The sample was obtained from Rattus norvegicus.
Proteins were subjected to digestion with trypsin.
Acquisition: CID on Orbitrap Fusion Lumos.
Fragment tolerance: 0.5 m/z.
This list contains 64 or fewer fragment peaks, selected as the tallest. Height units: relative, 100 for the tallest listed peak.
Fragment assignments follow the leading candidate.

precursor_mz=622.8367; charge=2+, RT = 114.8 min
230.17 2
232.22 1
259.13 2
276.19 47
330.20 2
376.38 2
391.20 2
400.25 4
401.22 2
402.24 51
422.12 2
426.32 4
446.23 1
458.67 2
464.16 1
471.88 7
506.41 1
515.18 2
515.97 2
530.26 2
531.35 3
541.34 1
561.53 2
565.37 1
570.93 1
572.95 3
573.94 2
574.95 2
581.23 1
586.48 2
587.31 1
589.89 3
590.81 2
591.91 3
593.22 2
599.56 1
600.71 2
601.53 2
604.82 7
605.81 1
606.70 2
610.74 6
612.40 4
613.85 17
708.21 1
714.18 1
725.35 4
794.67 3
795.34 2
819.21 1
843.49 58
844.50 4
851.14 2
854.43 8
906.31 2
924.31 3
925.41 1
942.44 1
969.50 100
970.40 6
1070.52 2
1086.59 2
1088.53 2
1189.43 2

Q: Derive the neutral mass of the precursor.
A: The m/z less the proton mass (1.00728), all multiplied by 2, is 1243.659 Da.

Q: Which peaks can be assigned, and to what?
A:
276.19	y2+
391.20	y3+
402.24	b2+
612.40	b4+
613.85	p-H2O++
725.35	b5+
843.49	y7+
844.50	y7+ iso1
854.43	b6+
969.50	b7+
970.40	b7+ iso1

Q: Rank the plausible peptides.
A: {"[TMT6plex]-GDPLLEDTR": 0.99}

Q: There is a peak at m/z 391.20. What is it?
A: m/z 391.20 corresponds to y3+, i.e. the last 3 residues (DTR), charge 1+.